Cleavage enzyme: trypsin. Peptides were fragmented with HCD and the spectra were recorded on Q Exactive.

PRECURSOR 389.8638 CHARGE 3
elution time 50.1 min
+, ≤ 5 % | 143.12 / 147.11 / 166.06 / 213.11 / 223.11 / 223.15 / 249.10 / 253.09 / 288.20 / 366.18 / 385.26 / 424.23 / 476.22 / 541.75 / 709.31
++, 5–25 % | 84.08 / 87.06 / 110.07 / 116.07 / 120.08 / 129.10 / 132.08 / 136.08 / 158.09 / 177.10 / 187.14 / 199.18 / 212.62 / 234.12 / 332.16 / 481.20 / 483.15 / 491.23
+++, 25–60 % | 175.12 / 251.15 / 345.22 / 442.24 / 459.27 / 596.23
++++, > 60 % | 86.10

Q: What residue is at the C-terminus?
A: Residue: arginine (R).

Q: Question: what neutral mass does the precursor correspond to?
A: A neutral mass of 1166.570 Da follows from (m/z − 1.00728) × 3.

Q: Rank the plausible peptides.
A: LHDDDINGIR
Conf.: 0.99
Other possibilities: none

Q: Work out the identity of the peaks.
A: Imm-L/I = 86.10, Imm-N = 87.06, Imm-H = 110.07, y1-NH3 = 158.09, y1 = 175.12, a2 = 223.15, b2 = 251.15, int HD = 253.09, y2 = 288.20, y3 = 345.22, b3 = 366.18, y4-NH3 = 442.24, y4 = 459.27, b4 = 481.20, int HDDD = 483.15, b5 = 596.23, b6 = 709.31

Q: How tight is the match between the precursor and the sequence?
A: Against the calculated m/z of 389.8633, the error is +1.3 ppm.

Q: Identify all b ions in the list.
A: b2, b3, b4, b5 and b6.

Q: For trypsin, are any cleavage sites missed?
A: Zero.